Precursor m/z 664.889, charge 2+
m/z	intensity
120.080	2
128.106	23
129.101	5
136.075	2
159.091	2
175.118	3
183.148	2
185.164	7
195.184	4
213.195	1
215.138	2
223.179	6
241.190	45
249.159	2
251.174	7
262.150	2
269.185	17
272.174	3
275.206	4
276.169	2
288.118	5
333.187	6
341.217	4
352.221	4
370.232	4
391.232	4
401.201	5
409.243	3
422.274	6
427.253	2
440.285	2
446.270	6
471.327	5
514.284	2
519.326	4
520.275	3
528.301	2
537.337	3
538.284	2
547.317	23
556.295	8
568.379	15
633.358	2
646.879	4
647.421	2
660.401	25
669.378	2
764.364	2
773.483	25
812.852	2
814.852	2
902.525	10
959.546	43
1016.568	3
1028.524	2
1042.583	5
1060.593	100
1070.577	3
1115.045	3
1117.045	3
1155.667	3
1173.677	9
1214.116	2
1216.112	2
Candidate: (ac)-LLTGELLTLASR
Confidence in the match: leaning, 75%
Other possibilities: -
Neutral mass: 1327.763 Da
Fragment ions: 128.11 (a1), 175.12 (y1), 215.14 (internal-LT), 241.19 (a2), 251.17 (b2-H2O), 262.15 (y2), 269.19 (b2), 288.12 (internal-TGE), 333.19 (y3), 352.22 (b3-H2O), 370.23 (b3), 401.20 (internal-LTGE), 409.24 (b4-H2O), 427.25 (b4), 446.27 (y4), 528.30 (a5), 538.28 (b5-H2O), 547.32 (y5), 556.30 (b5), 660.40 (y6), 669.38 (b6), 773.48 (y7), 902.53 (y8), 959.55 (y9), 1042.58 (y10-H2O), 1060.59 (y10), 1155.67 (y11-H2O), 1173.68 (y11)

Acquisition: The digest was prepared with trypsin. Instrument: Orbitrap Fusion Lumos; fragmentation: HCD.